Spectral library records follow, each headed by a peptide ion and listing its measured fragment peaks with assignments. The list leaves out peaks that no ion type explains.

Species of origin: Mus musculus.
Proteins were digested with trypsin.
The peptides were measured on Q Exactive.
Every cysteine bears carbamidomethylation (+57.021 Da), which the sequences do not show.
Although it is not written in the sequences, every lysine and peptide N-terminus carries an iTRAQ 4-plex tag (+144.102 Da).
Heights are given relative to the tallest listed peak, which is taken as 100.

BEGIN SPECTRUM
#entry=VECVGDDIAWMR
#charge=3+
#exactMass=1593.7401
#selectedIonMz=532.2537
#M/Z, norm. int., annotation
133.04, 6.6, imm(C(cam))
145.11, 17.8, tag ion
159.09, 15.1, imm(W)
175.12, 35.1, y1
244.18, 9.9, b1
258.12, 13.1, int(AW)
288.08, 8.3, int(GDD)
289.13, 17.3, y2-17
306.16, 15.9, y2
373.22, 23.6, b2
492.24, 39.3, y3
505.26, 8.9, a3
563.28, 100.0, y4
604.33, 7.9, a4
632.32, 18.9, b4
676.36, 21.8, y5
689.34, 8.3, b5
791.39, 14.2, y6
804.37, 12.8, b6
906.41, 9.1, y7
919.40, 49.9, b7
963.43, 10.9, y8
END SPECTRUM
Confidence: 0.99

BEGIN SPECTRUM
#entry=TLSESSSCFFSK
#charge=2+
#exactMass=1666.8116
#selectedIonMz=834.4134
#M/Z, norm. int., annotation
120.08, 18.2, imm(F)
145.11, 78.9, tag ion
218.16, 45.4, a1
246.16, 59.0, b1
291.21, 100.0, y1
359.24, 16.2, b2
378.25, 74.8, y2
418.27, 9.3, a3
428.26, 37.4, b3-18
446.27, 14.6, b3
525.32, 48.7, y3
557.30, 9.3, b4-18
575.32, 23.1, b4
662.34, 15.5, b5
672.38, 22.3, y4
825.42, 13.6, precursor-18^2+
832.41, 18.4, y5
1006.47, 20.0, y7
1093.51, 21.4, y8
1309.58, 14.4, y10
END SPECTRUM
Confidence: 0.99

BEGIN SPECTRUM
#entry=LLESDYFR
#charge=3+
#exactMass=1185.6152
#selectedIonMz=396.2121
#M/Z, norm. int., annotation
102.06, 63.2, imm(E)
120.08, 64.6, imm(F)
136.08, 100.0, imm(Y)
145.11, 49.1, tag ion
158.09, 16.1, y1-17
175.12, 96.7, y1
230.20, 17.7, a1
243.13, 8.9, int(LE)
258.19, 52.0, b1
305.16, 21.8, y2-17
322.19, 70.5, y2
371.28, 15.5, b2
390.21, 44.7, precursor-18^3+
485.25, 67.2, y3
500.32, 13.5, b3
569.34, 10.1, b4-18
600.28, 10.5, y4
END SPECTRUM
Confidence: 0.99

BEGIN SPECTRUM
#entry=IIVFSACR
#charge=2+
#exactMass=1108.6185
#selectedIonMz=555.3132
#M/Z, norm. int., annotation
120.08, 35.6, imm(F)
133.04, 9.0, imm(C(cam))
145.11, 74.6, tag ion
158.09, 13.4, y1-17
175.12, 49.5, y1
230.20, 18.5, a1
258.19, 44.0, b1
318.12, 20.7, y2-17
371.28, 25.7, b2
470.35, 16.2, b3
476.19, 8.4, y4-17
493.22, 17.2, y4
623.26, 9.4, y5-17
640.29, 46.6, y5
739.36, 64.8, y6
852.44, 100.0, y7
END SPECTRUM
Confidence: 0.99

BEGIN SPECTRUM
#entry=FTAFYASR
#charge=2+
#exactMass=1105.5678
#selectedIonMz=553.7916
#M/Z, norm. int., annotation
120.08, 28.8, imm(F)
136.08, 32.7, imm(Y)
145.11, 58.9, tag ion
158.09, 18.5, y1-17
175.12, 59.9, y1
245.12, 18.0, y2-17
262.15, 7.7, y2
264.18, 15.1, a1
292.18, 27.2, b1
302.15, 14.5, int(TAF-18)
316.16, 11.6, y3-17
320.16, 15.9, int(TAF)
333.19, 8.8, y3
382.18, 10.1, int(AFY)
393.23, 10.5, b2
464.26, 28.7, b3
479.23, 10.5, y4-17
496.25, 16.6, y4
544.79, 10.3, precursor-18^2+
583.34, 11.1, a4
611.33, 32.6, b4
643.32, 25.6, y5
714.36, 36.7, y6
774.39, 7.8, b5
797.39, 8.0, y7-18
815.41, 100.0, y7
END SPECTRUM
Confidence: 0.99